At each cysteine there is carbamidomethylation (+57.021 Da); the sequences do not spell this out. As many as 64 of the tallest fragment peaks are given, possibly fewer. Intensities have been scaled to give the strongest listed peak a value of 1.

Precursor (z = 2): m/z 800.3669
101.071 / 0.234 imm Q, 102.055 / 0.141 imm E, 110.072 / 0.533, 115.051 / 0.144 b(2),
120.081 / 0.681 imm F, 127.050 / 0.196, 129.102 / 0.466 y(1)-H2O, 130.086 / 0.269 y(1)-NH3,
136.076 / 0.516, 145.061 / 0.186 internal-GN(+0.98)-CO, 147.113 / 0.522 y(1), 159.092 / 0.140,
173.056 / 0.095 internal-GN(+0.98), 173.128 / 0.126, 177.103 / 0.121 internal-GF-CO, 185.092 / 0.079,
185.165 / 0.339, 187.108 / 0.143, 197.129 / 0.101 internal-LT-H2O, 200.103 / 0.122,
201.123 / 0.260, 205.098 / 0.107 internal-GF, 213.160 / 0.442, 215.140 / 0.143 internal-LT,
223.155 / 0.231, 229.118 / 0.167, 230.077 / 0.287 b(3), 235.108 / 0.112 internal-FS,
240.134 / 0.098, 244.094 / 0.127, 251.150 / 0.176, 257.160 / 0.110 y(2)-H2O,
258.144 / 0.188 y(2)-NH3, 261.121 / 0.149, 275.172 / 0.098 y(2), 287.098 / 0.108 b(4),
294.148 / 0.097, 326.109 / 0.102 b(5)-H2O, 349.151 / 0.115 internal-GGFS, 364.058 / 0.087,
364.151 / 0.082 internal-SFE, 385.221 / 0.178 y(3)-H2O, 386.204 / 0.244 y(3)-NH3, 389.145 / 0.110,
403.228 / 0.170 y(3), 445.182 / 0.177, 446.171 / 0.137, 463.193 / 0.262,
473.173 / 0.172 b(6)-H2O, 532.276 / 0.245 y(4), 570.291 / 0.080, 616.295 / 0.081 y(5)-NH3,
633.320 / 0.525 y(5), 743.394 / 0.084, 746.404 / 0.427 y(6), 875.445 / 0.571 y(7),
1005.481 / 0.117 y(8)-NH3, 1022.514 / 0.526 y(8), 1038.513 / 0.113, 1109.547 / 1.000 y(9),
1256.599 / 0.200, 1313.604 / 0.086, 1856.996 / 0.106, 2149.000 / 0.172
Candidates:
- GGN(+0.98)GGFSFELTEQQK, probability 98%
Formula: C69H102N18O26
Calculated monoisotopic mass: 1598.7213 Da
Error: -1.3 ppm
Cleavages seen: 12 of 14
Source protein: Medium-chain specific acyl-CoA dehydrogenase, mitochondrial (acadm, A2CG95)
Species: Danio rerio
Precursor neutral mass: 1598.719 Da
Stretches of unproven order: G5-F6

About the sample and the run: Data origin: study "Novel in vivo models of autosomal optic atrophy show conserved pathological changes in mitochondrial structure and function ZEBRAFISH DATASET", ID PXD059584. The sample analysed here came from Danio rerio. Sample conditions: material: larval heads. The proteins were cleaved with trypsin. Instrument used: Q Exactive. These are deconvoluted peaks, so an ion of higher charge, the precursor included, can appear at its 1+ m/z.